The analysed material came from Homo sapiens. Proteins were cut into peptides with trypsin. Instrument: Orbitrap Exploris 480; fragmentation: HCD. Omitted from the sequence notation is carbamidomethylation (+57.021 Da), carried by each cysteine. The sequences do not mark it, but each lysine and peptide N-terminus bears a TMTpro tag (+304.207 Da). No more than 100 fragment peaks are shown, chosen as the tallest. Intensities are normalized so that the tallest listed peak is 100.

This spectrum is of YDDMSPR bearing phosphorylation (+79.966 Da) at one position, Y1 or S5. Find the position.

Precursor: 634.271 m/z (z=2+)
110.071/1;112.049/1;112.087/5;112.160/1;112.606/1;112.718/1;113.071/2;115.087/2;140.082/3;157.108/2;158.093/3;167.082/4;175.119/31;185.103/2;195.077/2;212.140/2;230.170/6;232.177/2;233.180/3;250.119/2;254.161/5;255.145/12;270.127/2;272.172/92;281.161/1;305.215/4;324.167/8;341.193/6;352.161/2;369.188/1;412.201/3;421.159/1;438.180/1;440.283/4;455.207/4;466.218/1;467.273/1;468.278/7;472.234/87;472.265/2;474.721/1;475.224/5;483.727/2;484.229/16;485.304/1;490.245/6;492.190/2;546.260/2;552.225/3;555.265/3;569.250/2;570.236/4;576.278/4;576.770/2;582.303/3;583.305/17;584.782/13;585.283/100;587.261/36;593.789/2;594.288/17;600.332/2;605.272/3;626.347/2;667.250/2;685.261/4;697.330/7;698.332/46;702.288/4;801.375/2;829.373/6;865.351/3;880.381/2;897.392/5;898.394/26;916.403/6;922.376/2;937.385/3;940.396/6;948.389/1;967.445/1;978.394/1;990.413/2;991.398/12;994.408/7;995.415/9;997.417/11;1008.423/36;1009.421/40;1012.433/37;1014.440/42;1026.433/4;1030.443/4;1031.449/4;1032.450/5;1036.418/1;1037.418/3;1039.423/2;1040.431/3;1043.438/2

Modification at S5 explains b1 at 468.278, b2 at 583.305 and b3 at 698.332; modification at Y1 does not. So it is S5: YDDMS[+79.9663]PR.

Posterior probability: 99%
Explained peaks: 112.087 = Imm-R-NH3 | 157.108 = y1-H2O | 158.093 = y1-NH3 | 175.119 = y1 | 254.161 = y2-H2O | 255.145 = y2-NH3 | 272.172 = y2 | 305.215 = intact tag | 341.193 = y3-H3PO4 | 421.159 = y3-H2O | 440.283 = a1 | 468.278 = b1 | 472.234 = y4-H3PO4 | 583.305 = b2 | 585.283 = precursor-H3PO4²⁺ | 587.261 = y5-H3PO4 | 698.332 = b3 | 702.288 = y6-H3PO4 | 801.375 = a4 | 829.373 = b4 | 898.394 = b5-H3PO4